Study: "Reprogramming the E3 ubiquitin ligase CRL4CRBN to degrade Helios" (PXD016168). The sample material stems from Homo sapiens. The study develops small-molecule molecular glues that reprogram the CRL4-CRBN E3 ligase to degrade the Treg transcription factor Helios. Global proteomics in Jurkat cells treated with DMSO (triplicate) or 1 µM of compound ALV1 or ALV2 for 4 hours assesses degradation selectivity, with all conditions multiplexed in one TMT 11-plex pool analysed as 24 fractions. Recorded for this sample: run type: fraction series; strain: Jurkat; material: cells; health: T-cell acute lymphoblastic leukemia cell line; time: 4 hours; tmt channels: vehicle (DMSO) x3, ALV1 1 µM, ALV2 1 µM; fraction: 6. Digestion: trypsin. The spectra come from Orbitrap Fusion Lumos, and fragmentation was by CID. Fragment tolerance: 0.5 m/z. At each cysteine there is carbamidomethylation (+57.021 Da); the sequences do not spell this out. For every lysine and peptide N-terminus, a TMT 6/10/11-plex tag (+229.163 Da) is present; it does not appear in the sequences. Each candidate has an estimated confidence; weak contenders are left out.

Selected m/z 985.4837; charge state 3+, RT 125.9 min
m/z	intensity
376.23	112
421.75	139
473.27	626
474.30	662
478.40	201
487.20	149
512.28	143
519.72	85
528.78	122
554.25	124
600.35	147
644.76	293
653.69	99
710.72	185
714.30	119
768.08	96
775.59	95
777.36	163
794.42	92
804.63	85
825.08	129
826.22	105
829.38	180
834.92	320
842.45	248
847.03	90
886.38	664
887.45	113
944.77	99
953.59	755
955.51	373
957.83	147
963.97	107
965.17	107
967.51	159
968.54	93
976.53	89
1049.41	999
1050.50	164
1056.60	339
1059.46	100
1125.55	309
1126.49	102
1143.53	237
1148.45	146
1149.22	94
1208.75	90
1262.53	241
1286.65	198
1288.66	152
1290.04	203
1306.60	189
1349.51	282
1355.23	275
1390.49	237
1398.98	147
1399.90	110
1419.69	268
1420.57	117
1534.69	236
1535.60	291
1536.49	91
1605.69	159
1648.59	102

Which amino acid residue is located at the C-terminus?
The residue is arginine (R).

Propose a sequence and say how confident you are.
EQINQLTSYIDASNVYGSTEHEAR
Conf.: 99%

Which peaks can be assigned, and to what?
[(512.28, "y(4)+"), (829.38, "y(7)+"), (886.38, "y(8)+"), (1049.41, "y(9)+"), (1148.45, "y(10)+"), (1262.53, "y(11)+"), (1349.51, "y(12)+"), (710.72, "y(13)++"), (474.30, "y(13)+++"), (1535.60, "y(14)+"), (1648.59, "y(15)+"), (825.08, "y(15)++"), (487.20, "b(2)+"), (600.35, "b(3)+"), (714.30, "b(4)+"), (842.45, "b(5)+"), (955.51, "b(6)+"), (478.40, "b(6)++"), (1056.60, "b(7)+"), (1143.53, "b(8)+"), (1306.60, "b(9)+"), (1419.69, "b(10)+"), (1534.69, "b(11)+"), (1605.69, "b(12)+"), (847.03, "b(13)++"), (953.59, "b(15)++"), (1355.23, "b(22)++"), (1390.49, "b(23)++"), (1125.55, "b(8)-H2O+"), (1288.66, "b(9)-H2O+"), (794.42, "b(12)-H2O++"), (887.45, "y(8)+ isotope"), (1050.50, "y(9)+ isotope"), (1126.49, "b(8)-H2O+ isotope"), (1536.49, "y(14)+ isotope")]